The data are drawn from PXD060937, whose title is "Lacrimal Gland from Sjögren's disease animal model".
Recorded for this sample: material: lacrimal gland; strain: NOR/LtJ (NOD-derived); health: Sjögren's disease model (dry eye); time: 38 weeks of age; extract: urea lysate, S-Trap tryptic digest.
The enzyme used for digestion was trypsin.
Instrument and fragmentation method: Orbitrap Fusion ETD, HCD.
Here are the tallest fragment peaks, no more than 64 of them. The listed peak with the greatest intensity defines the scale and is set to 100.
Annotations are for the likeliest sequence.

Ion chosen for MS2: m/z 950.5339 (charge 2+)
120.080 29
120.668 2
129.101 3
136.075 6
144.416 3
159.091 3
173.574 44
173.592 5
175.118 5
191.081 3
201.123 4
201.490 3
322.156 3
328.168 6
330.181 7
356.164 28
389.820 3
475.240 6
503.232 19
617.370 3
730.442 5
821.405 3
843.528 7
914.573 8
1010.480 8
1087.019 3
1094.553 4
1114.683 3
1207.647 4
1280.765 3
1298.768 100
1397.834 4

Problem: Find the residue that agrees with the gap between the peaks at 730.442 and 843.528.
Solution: With a residue mass of 113.084, leucine or isoleucine (L/I) matches the gap of 113.086.

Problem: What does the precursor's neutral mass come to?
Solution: A neutral mass of 1899.053 Da follows from (m/z − 1.00728) × 2.

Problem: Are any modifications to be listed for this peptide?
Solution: Yes. Mods: cyclisation to pyroglutamate on the N-terminus.

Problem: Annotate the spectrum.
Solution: {"F immonium": 120.080, "y1": 175.118, "internal SI": 201.123, "a3": 328.168, "b3": 356.164, "a4": 475.240, "b4": 503.232, "y6": 730.442, "y7": 843.528, "y8": 914.573, "y10": 1114.683, "y12-18": 1280.765, "y12": 1298.768, "y13": 1397.834}

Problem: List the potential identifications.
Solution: (-17.03)-QMIFVPSSIALLTVLER
Conf.: 0.99

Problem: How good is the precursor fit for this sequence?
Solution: The error is -0.4 ppm, given a calculated m/z of 950.5343.

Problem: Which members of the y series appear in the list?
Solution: y1, y6, y7, y8, y10, y12 and y13.